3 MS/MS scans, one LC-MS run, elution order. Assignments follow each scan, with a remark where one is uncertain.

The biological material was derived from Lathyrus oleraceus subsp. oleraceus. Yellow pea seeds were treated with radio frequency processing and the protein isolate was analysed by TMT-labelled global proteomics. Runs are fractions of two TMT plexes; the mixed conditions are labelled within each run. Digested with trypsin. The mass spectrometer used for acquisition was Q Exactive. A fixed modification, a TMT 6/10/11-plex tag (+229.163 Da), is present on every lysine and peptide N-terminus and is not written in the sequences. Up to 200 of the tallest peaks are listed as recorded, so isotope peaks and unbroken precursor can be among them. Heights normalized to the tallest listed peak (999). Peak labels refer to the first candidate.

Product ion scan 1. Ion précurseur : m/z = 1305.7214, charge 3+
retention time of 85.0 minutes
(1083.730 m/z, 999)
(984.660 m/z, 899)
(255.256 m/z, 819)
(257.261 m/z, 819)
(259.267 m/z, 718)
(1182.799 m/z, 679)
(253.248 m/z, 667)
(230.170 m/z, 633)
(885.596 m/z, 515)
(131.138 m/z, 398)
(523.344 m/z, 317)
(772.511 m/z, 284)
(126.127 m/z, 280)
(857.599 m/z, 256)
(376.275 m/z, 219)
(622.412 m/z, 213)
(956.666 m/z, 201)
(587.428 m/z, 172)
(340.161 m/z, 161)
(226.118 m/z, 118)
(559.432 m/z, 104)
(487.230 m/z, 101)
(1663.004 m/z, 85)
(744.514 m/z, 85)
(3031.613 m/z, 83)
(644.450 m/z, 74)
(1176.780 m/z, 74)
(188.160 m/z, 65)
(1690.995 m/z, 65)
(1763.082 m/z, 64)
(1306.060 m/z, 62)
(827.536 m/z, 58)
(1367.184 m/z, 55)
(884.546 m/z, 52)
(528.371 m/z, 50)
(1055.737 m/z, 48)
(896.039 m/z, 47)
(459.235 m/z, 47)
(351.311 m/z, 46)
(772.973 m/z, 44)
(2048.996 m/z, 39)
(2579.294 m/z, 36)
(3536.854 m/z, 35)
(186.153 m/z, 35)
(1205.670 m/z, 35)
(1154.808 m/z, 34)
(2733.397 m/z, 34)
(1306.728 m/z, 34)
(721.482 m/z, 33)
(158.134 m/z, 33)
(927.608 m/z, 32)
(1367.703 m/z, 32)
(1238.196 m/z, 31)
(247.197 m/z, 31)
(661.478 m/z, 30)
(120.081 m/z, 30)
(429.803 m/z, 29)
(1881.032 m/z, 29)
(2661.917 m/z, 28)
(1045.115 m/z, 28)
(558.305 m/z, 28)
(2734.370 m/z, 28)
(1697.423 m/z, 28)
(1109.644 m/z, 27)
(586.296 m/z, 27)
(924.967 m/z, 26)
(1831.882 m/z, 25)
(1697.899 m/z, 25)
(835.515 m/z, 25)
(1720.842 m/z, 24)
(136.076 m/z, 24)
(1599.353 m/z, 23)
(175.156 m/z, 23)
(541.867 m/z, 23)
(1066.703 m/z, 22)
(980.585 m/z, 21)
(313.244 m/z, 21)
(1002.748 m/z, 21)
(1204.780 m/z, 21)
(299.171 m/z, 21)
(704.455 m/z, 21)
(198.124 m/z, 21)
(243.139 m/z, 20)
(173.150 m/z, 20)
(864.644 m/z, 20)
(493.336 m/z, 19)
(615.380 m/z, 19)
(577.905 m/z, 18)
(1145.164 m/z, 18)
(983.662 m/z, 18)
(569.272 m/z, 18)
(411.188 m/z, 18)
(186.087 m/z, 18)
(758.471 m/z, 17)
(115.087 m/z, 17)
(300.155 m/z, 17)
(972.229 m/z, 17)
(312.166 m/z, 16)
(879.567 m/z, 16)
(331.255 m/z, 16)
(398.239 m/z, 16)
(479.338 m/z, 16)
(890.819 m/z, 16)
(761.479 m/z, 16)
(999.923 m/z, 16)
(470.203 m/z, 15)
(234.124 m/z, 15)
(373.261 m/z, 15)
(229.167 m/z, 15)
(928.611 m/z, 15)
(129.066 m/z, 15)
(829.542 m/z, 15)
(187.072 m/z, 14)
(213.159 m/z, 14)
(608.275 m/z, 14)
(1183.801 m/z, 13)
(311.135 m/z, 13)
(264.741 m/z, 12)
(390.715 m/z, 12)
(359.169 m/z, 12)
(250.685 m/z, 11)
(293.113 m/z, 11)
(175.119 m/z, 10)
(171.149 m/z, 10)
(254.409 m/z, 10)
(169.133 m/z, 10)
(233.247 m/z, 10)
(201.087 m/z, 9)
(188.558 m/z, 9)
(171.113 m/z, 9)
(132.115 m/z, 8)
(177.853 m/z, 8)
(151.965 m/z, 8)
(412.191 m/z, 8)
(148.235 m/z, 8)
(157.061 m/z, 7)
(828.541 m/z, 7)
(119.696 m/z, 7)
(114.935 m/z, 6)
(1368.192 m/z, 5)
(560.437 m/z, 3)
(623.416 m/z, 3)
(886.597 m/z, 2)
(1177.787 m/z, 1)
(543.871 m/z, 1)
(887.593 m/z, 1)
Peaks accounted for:
| m/z | ion |
|---|---|
| 376.275 | y1 |
| 523.344 | y2 |
| 622.412 | y3 |
| 721.482 | y4 |
| 884.546 | y5 |
| 1205.670 | y8 |
| 924.967 | y14^2+ |
| 2048.996 | y16 |
| 1367.184 | y22^2+ |
| 587.428 | b1 |
| 644.450 | b2 |
| 772.511 | b3 |
| 885.596 | b4 |
| 984.660 | b5 |
| 1083.730 | b6 |
| 1182.799 | b7 |
| 704.455 | b9^2+ |
| 761.479 | b10^2+ |
| 3031.613 | b24 |
| 1831.882 | y14-17 |
| 1066.703 | b6-17 |
| 559.432 | a1 |
| 744.514 | a3 |
| 857.599 | a4 |
| 956.666 | a5 |
| 1055.737 | a6 |
| 1154.808 | a7 |
| 129.066 | AG internal |
| 171.113 | VA internal |
| 186.087 | GQ internal |
| 187.072 | GE internal |
| 198.124 | PQ-28 internal |
| 201.087 | AE internal |
| 213.159 | LV internal |
| 226.118 | PQ internal |
| 299.171 | GQL internal |
| 300.155 | VAE internal |
| 340.161 | PQN internal |
| 398.239 | GQLV internal |
| 487.230 | PQNF internal |
| 586.296 | PQNFV internal |
| 120.081 | imm(F) |
| 136.076 | imm(Y) |
| 230.170 | tag ion |
| 126.127 | reporter ion |
| 131.138 | reporter ion |
| 560.437 | a1 13C |
| 623.416 | y3 13C |
| 886.597 | b4 13C |
| 887.593 | b4 13C2 |
| 1183.801 | b7 13C |
Top candidate: KGQLVVVPQNFVVAEQAGEEEGLEYVVFK and a sodium ion in place of a proton (+21.982 Da), position not fixed by the fragments
How sure: 90%
Observed mass: 3914.142 Da

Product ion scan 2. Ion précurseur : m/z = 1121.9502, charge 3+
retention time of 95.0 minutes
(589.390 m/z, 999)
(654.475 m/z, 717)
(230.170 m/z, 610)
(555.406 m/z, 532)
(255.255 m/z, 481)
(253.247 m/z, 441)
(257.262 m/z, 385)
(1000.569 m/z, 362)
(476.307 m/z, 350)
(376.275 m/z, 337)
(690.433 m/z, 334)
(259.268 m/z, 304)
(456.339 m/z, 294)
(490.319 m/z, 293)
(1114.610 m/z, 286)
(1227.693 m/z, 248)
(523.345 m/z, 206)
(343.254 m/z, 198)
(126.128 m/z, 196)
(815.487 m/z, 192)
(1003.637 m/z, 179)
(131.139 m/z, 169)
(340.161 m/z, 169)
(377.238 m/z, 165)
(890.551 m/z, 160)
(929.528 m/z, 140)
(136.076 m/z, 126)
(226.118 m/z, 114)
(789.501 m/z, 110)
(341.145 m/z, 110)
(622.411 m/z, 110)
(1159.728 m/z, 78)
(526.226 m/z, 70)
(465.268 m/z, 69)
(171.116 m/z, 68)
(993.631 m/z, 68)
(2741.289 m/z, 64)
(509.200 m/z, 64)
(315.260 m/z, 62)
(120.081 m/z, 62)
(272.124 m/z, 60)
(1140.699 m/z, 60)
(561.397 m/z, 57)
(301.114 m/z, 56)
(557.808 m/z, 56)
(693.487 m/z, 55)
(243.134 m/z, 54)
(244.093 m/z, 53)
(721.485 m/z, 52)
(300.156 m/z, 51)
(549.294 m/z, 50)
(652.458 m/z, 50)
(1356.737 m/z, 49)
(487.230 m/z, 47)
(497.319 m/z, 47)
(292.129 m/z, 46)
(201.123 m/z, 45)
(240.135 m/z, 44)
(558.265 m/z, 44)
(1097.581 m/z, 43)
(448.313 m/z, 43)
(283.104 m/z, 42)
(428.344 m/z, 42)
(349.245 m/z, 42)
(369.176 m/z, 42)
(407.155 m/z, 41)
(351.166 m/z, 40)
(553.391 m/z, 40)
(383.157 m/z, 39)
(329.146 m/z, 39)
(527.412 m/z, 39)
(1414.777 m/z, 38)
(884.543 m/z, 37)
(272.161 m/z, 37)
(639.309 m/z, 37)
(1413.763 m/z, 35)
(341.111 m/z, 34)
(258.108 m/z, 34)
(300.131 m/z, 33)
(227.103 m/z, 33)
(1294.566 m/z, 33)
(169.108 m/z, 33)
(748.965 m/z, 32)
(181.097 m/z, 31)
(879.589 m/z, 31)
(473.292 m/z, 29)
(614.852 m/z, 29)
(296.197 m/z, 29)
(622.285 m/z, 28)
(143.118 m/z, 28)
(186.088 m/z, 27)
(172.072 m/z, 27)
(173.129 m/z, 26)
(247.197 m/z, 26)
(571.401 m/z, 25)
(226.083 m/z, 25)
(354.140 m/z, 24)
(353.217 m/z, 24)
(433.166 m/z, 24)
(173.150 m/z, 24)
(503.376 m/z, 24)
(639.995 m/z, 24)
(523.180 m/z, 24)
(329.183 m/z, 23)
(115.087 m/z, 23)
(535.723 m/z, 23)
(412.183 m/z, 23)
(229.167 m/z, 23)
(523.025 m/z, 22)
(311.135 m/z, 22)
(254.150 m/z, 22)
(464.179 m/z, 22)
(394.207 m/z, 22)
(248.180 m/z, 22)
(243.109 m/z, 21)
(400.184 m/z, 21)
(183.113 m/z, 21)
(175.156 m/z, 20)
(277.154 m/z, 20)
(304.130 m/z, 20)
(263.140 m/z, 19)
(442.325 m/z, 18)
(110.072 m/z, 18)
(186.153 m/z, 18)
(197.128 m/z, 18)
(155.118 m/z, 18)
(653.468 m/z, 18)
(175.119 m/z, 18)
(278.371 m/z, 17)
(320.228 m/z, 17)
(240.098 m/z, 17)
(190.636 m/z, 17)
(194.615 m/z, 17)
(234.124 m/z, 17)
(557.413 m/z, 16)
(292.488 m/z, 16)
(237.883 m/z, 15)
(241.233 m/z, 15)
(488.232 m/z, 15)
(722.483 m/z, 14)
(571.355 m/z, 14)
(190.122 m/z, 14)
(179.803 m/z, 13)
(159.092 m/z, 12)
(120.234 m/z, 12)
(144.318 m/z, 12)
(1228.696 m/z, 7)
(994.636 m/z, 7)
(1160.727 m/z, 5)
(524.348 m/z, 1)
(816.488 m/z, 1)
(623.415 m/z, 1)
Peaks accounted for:
| m/z | ion |
|---|---|
| 376.275 | y1 |
| 490.319 | y2 |
| 690.433 | y4 |
| 789.501 | y5 |
| 890.551 | y6 |
| 1003.637 | y7 |
| 1159.728 | y9 |
| 377.238 | b1 |
| 476.307 | b2 |
| 589.390 | b3 |
| 815.487 | b5 |
| 929.528 | b6 |
| 1000.569 | b7 |
| 1114.610 | b8 |
| 1227.693 | b9 |
| 1356.737 | b10 |
| 1413.763 | b11 |
| 473.292 | y2-17 |
| 571.355 | y9-18^2+ |
| 1097.581 | b8-17 |
| 349.245 | a1 |
| 448.313 | a2 |
| 561.397 | a3 |
| 254.150 | ISA-18 internal |
| 272.124 | DGV internal |
| 272.161 | ISA internal |
| 300.131 | NAN internal |
| 300.156 | IEG internal |
| 329.183 | GISA internal |
| 341.145 | PEN internal |
| 412.183 | PENA internal |
| 526.226 | PENAN internal |
| 639.309 | PENANI internal |
| 120.081 | imm(F) |
| 136.076 | imm(Y) |
| 230.170 | tag ion |
| 126.128 | reporter ion |
| 131.139 | reporter ion |
| 816.488 | b5 13C |
| 1160.727 | y9 13C |
| 1228.696 | b9 13C |
| 1414.777 | b11 13C |
Top candidate: FVLPENANIEGISAIYQ[+0.9840]DGVLTVTVNK
How sure: 50%
Next best: FVLPENANIEGISAIYQDGVLTVTVNK as its M+1 isotope, probability 40%
A deamidated peptide is hard to tell from a heavier isotope of the unmodified one.
Observed mass: 3362.829 Da

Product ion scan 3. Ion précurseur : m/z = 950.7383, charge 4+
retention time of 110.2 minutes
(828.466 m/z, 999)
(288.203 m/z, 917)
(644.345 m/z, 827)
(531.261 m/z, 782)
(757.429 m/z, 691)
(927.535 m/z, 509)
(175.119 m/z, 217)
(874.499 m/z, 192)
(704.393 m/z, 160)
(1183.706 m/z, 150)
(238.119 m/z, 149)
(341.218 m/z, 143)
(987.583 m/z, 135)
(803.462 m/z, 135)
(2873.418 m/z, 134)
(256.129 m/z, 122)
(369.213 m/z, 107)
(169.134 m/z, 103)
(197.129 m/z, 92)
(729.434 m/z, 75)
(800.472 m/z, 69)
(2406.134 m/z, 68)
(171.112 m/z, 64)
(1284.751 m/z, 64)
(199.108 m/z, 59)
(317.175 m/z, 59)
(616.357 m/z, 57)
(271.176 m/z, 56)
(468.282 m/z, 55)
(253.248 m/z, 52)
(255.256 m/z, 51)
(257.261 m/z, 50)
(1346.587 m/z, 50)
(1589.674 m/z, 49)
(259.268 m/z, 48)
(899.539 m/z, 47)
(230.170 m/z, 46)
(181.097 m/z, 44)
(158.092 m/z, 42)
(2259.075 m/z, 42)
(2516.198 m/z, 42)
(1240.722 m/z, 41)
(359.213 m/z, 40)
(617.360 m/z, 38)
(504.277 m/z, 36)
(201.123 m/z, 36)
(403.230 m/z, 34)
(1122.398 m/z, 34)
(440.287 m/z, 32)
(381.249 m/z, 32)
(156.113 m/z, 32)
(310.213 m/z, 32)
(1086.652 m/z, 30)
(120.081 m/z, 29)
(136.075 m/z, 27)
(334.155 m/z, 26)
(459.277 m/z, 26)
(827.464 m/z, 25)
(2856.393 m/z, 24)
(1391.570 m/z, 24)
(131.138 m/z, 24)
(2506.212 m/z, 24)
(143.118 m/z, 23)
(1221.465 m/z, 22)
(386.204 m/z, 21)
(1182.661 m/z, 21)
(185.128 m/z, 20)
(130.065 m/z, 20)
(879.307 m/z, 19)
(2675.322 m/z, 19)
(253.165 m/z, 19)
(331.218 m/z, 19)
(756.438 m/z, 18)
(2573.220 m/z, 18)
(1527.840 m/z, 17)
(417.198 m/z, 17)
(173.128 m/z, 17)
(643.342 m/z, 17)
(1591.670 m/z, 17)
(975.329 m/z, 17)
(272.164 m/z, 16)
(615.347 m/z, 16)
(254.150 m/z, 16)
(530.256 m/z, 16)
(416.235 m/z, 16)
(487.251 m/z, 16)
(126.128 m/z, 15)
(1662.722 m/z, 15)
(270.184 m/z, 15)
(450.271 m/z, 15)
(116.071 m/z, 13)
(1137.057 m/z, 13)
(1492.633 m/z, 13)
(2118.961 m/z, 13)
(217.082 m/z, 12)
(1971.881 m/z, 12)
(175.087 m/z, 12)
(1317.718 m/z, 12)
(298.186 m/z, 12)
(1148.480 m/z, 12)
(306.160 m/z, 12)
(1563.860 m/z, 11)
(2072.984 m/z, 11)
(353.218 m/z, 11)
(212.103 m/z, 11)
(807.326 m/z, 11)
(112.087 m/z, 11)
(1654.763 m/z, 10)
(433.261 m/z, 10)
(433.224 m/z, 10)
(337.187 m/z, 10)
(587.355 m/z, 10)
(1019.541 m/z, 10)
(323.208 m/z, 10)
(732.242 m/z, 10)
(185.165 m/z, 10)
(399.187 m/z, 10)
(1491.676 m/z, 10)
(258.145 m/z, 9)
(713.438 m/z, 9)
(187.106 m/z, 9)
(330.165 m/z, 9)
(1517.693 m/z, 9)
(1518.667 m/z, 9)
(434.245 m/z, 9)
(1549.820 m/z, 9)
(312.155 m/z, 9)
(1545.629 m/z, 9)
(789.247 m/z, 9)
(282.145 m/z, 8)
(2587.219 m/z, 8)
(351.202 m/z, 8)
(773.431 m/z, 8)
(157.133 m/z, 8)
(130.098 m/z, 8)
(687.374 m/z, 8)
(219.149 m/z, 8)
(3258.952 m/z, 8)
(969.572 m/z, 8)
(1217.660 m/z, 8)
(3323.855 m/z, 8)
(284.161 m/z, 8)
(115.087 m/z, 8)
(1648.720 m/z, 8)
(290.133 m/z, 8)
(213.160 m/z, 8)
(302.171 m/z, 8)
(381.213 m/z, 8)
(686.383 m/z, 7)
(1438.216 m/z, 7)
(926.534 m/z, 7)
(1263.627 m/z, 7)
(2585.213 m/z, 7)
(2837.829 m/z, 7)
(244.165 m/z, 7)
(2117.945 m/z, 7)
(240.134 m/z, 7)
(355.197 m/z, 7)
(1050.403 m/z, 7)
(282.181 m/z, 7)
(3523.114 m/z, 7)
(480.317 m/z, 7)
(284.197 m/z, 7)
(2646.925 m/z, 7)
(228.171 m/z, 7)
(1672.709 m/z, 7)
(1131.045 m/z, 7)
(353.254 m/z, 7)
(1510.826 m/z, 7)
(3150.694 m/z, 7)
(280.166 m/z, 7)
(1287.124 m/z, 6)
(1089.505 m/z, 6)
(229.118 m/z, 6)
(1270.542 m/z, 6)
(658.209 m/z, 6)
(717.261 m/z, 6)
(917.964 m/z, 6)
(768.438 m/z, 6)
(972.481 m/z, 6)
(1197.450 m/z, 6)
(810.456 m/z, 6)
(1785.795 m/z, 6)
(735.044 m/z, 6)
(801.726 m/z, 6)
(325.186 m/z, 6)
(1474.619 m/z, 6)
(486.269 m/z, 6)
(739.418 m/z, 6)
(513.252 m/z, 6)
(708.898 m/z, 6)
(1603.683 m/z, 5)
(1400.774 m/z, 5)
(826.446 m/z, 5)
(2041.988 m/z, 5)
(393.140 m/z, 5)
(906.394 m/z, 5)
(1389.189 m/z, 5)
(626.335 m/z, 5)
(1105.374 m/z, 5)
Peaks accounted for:
| m/z | ion |
|---|---|
| 175.119 | y1 |
| 288.203 | y2 |
| 403.230 | y3 |
| 504.277 | y4 |
| 704.393 | y6 |
| 803.462 | y7 |
| 874.499 | y8 |
| 987.583 | y9 |
| 1086.652 | y10 |
| 1183.706 | y11 |
| 1284.751 | y12 |
| 1527.840 | y14 |
| 2072.984 | y18 |
| 2259.075 | y19 |
| 2406.134 | y20 |
| 2675.322 | y23 |
| 2873.418 | y25 |
| 359.213 | b1 |
| 416.235 | b2 |
| 531.261 | b3 |
| 644.345 | b4 |
| 757.429 | b5 |
| 828.466 | b6 |
| 927.535 | b7 |
| 1182.661 | b10 |
| 2516.198 | b20 |
| 158.092 | y1-17 |
| 271.176 | y2-17 |
| 386.204 | y3-17 |
| 486.269 | y4-18 |
| 487.251 | y4-17 |
| 686.383 | y6-18 |
| 687.374 | y6-17 |
| 969.572 | y9-18 |
| 2856.393 | y25-17 |
| 513.252 | b3-18 |
| 626.335 | b4-18 |
| 739.418 | b5-18 |
| 810.456 | b6-18 |
| 331.218 | a1 |
| 729.434 | a5 |
| 800.472 | a6 |
| 899.539 | a7 |
| 143.118 | AV-28 internal |
| 157.133 | IA-28 internal |
| 169.134 | VP-28 internal |
| 171.112 | AV internal |
| 173.128 | SL-28 internal |
| 181.097 | PT-18 internal |
| 185.128 | IA internal |
| 185.165 | IV-28 internal |
| 187.106 | VS internal |
| 197.129 | VP internal |
| 199.108 | PT internal |
| 201.123 | SL internal |
| 213.160 | IV internal |
| 217.082 | DT internal |
| 229.118 | DI internal |
| 238.119 | PTG-18 internal |
| 240.134 | AVS-18 internal |
| 256.129 | PTG internal |
| 258.145 | AVS internal |
| 270.184 | GIV internal |
| 284.161 | SLT-18 internal |
| 284.197 | IAV internal |
| 302.171 | SLT internal |
| 306.160 | FW-28 internal |
| 310.213 | PVI internal |
| 312.155 | LTD-18 internal |
| 330.165 | LTD internal |
| 334.155 | FW internal |
| 355.197 | VPTG internal |
| 369.213 | AVPT internal |
| 381.249 | IAVP internal |
| 417.198 | SLTD internal |
| 433.224 | VFW internal |
| 468.282 | PTGIV internal |
| 480.317 | PVIAV internal |
| 615.347 | PTGIVF internal |
| 112.087 | imm(R-17) |
| 120.081 | imm(F) |
| 136.075 | imm(Y) |
| 230.170 | tag ion |
| 126.128 | reporter ion |
| 131.138 | reporter ion |
Top candidate: EGDIIAVPTGIVFWMYNDQDTPVIAVSLTDIR + a sodium ion in place of a proton (+21.982 Da) (site open)
How sure: 90%
Observed mass: 3798.924 Da